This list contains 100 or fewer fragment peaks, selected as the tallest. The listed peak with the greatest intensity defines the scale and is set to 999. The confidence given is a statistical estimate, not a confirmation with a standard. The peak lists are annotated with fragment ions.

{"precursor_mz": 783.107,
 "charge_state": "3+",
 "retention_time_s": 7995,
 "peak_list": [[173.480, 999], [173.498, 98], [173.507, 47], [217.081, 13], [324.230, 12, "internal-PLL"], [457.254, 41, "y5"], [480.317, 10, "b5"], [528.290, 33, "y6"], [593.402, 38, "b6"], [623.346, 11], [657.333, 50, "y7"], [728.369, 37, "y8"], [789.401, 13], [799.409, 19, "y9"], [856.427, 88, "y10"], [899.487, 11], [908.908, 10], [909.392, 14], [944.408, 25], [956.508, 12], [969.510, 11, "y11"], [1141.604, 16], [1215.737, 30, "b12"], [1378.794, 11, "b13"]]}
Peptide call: LGVPLLPLSPEVYLGAAEAPGAGR
Confidence: 0.90
Alternatives: none
Modified residues: none; Chemical formula: C108H175N27O31; Monoisotopic mass: 2346.2947 Da; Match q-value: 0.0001; Precursor neutral mass: 2346.299 Da

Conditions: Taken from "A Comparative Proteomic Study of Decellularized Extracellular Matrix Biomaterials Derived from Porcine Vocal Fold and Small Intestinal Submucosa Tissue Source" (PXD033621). The sample material stems from Sus scrofa. Sample details: material: vocal fold; treatment: native (not decellularized). The proteins were cleaved with trypsin. Acquired on Orbitrap Fusion.